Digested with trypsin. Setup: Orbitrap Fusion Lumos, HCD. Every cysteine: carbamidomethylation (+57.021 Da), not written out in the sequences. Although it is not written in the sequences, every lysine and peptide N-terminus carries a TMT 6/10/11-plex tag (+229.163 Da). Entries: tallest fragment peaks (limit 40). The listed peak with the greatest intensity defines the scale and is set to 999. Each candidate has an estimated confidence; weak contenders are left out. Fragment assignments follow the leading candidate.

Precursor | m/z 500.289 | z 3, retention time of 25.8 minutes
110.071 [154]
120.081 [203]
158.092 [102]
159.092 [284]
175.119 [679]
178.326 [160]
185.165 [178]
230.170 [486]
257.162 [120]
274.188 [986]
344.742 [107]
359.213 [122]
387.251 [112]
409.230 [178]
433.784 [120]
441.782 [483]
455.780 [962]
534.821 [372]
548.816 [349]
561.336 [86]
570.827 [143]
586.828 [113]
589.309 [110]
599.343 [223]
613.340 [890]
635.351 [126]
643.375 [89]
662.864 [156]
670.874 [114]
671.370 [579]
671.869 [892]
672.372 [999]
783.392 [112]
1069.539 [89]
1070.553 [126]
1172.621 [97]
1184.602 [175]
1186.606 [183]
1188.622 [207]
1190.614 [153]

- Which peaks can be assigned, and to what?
  y1 +R (175.119), y2 +V (274.188), y4 +WE (589.309), y6 +GH (783.392), y7²⁺ +K (570.827), b1 +E (359.213), b3²⁺ +KG (387.251), b4²⁺ +H (455.780), b5²⁺ +W (548.816), b6²⁺ +E (613.340), y1-NH3 (158.092), y2-NH3 (257.162), Imm-H (110.071), Imm-W (159.092), whole tag (230.170)

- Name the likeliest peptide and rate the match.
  {"EKGHWEVR": "near certain"}

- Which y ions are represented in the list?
  y1, y2, y4, y6 and y7.